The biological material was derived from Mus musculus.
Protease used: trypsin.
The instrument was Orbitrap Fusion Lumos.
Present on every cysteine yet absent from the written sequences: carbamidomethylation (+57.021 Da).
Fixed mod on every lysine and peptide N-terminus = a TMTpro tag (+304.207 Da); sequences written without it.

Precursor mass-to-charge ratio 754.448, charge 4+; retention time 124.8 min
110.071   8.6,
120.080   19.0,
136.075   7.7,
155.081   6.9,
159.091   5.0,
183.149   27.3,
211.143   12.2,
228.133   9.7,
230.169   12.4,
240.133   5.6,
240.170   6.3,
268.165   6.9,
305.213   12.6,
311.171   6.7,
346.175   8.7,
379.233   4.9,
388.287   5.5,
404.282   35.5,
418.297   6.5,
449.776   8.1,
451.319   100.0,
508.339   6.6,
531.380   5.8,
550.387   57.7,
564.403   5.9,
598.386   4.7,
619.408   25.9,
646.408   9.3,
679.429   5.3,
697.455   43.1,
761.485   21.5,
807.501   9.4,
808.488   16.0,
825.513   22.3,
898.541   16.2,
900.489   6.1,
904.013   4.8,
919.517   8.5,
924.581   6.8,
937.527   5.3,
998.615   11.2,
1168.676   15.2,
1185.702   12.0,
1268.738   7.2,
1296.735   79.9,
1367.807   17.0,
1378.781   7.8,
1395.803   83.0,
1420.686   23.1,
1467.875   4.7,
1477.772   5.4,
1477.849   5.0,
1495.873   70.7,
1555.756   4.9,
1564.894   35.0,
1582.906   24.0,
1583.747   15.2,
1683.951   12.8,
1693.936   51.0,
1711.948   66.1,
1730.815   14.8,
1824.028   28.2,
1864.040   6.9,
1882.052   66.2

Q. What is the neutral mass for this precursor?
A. From (m/z − 1.00728) × 4 we get 3013.763 Da.

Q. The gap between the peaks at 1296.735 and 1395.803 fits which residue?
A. A difference of 99.068 is observed; it matches valine (V), residue mass 99.068.

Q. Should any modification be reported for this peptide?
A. No modifications to list.

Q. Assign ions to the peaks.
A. 451.319 is y1 +K, 550.387 is y2 +V, 697.455 is y3 +F, 825.513 is y4 +Q, 924.581 is y5 +V, 404.282 is b1 +V, 761.485 is b4 +PFI, 898.541 is b5 +H, 449.776 is b5²⁺, 1168.676 is b8 +VGN, 1296.735 is b9 +Q, 1395.803 is b10 +V, 1824.028 is b14, 807.501 is y4-H2O, 808.488 is y4-NH3, 1378.781 is b10-NH3, 1477.849 is b11-NH3, 904.013 is b14-NH3²⁺, 1864.040 is b15-NH3, 1268.738 is a9, 1367.807 is a10, 155.081 is int GP, 183.149 is int PI-CO, 211.143 is int PI, 228.133 is int QV, 268.165 is int LGP, 110.071 is immonium H, 120.080 is immonium F, 305.213 is intact tag

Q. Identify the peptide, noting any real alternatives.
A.
- VPFIHVGNQVVSELGPIVQFVK [99%]

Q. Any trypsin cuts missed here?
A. No.